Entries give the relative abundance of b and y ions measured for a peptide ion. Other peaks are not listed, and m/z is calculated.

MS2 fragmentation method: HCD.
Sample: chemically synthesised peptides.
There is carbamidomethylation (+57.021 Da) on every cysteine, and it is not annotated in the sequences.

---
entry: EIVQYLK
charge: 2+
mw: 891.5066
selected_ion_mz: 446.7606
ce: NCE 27
data:
  147.11: 692  # y1
  243.13: 171  # b2
  260.20: 356  # y2
  325.70: 290  # y5(2+)
  423.26: 551  # y3
  551.32: 798  # y4
  650.39: 999  # y5

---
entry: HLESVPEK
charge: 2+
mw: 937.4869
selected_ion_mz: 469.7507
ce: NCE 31
data:
  147.11: 961  # y1
  251.15: 680  # b2
  276.16: 162  # y2
  373.21: 999  # y3
  380.19: 225  # b3
  467.22: 237  # b4
  566.29: 601  # b5
  688.35: 695  # y6
  792.39: 204  # b7
  801.44: 510  # y7

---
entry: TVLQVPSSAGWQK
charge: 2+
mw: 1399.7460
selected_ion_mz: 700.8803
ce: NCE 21
data:
  147.11: 42  # y1
  201.12: 161  # b2
  314.21: 82  # b3
  442.27: 130  # b4
  518.27: 23  # y4
  541.33: 294  # b5
  544.28: 34  # y10(2+)
  589.31: 22  # y5
  600.82: 266  # y11(2+)
  860.43: 999  # y8
  959.49: 216  # y9
  1087.55: 108  # y10
  1200.64: 89  # y11

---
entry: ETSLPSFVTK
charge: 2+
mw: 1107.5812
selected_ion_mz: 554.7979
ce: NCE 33
data:
  147.11: 29  # y1
  231.10: 46  # b2
  248.16: 75  # y2
  318.13: 42  # b3
  339.69: 139  # y6(2+)
  347.23: 62  # y3
  396.24: 10  # y7(2+)
  494.30: 51  # y4
  581.33: 75  # y5
  678.38: 999  # y6
  791.47: 57  # y7
  878.50: 150  # y8
  979.55: 12  # y9

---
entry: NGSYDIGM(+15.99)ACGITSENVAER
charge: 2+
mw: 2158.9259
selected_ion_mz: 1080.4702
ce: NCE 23
data:
  175.12: 172  # y1
  304.16: 115  # y2
  375.20: 716  # y3
  537.19: 276  # b5
  650.28: 249  # b6
  804.38: 578  # y7
  812.38: 166  # y15(2+)
  854.33: 198  # b8
  905.43: 999  # y8
  925.37: 233  # b9
  951.42: 178  # y17(2+)
  1075.54: 436  # y10
  1235.57: 580  # y11
  1255.51: 215  # b12
  1306.61: 429  # y12
  1356.56: 145  # b13
  1510.66: 591  # y14

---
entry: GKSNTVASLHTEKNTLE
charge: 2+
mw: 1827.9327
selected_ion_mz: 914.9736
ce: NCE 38
data:
  148.06: 93  # y1
  186.12: 999  # b2
  261.14: 155  # y2
  273.16: 239  # b3
  387.20: 165  # b4
  488.25: 114  # b5
  587.31: 173  # b6
  604.33: 252  # y5
  658.35: 74  # b7
  733.37: 133  # y6
  834.42: 179  # y7
  841.45: 79  # b16(2+)
  858.47: 87  # b9
  971.48: 246  # y8
  995.53: 106  # b10
  1084.56: 90  # y9
  1225.62: 154  # b12
  1242.63: 150  # y11
  1341.70: 86  # y12

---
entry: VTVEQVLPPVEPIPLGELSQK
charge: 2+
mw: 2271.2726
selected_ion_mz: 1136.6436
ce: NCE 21
data:
  147.11: 6  # y1
  275.17: 10  # y2
  362.20: 30  # y3
  429.23: 17  # b4
  475.29: 20  # y4
  557.29: 92  # b5
  604.33: 5  # y5
  656.36: 314  # b6
  661.35: 17  # y6
  752.42: 302  # y14(2+)
  769.45: 781  # b7
  808.97: 20  # y15(2+)
  866.50: 35  # b8
  871.49: 105  # y8
  922.53: 13  # y17(2+)
  987.05: 9  # y18(2+)
  1036.59: 6  # y19(2+)
  1062.62: 49  # b10
  1081.63: 66  # y10
  1191.66: 26  # b11
  1210.67: 60  # y11
  1401.80: 31  # b13
  1406.79: 50  # y13
  1503.84: 999  # y14
  1616.93: 105  # y15
  1715.99: 10  # y16

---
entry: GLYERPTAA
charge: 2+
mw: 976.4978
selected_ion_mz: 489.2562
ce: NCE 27
data:
  161.09: 71  # y2
  171.11: 190  # b2
  334.18: 37  # b3
  359.19: 72  # y4
  404.20: 275  # y7(2+)
  444.73: 64  # b8(2+)
  460.75: 12  # y8(2+)
  515.29: 157  # y5
  619.32: 80  # b5
  644.34: 408  # y6
  716.37: 15  # b6
  807.40: 999  # y7
  817.42: 76  # b7
  888.46: 63  # b8

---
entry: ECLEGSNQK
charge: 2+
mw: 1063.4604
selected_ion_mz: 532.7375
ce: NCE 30
data:
  147.11: 139  # y1
  275.17: 30  # y2
  290.08: 115  # b2
  403.16: 34  # b3
  476.25: 58  # y4
  533.27: 999  # y5
  662.31: 391  # y6
  775.39: 279  # y7

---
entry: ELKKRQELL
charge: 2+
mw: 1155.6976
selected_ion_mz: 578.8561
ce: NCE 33
data:
  132.10: 102  # y1
  243.13: 140  # b2
  245.19: 172  # y2
  392.25: 239  # b6(2+)
  456.77: 212  # b7(2+)
  457.79: 541  # y7(2+)
  513.31: 999  # b8(2+)
  514.33: 610  # y8(2+)
  658.39: 464  # y5
  783.48: 236  # b6
  786.48: 956  # y6
  912.53: 175  # b7
  914.58: 692  # y7

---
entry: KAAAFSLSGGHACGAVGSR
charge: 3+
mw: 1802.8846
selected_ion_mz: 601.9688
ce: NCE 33
data:
  175.12: 308  # y1
  200.14: 203  # b2
  271.18: 167  # b3
  319.17: 214  # y3
  389.19: 108  # y8(2+)
  418.24: 137  # y4
  457.72: 315  # y9(2+)
  486.23: 165  # y10(2+)
  489.28: 213  # y5
  489.28: 213  # b5
  514.27: 248  # b11(2+)
  546.30: 408  # y6
  558.25: 587  # y12(2+)
  614.80: 350  # y13(2+)
  658.31: 999  # y14(2+)
  658.31: 999  # b14(2+)
  706.33: 711  # y7
  731.85: 645  # y15(2+)
  743.37: 723  # b16(2+)
  767.36: 592  # y16(2+)
  777.37: 882  # y8
  802.88: 927  # y17(2+)
  838.40: 674  # y18(2+)
  890.47: 197  # b10
  914.43: 194  # y9
  1028.47: 384  # y11
  1115.50: 558  # y12
  1228.59: 145  # y13
  1315.62: 206  # y14
  1315.62: 206  # b14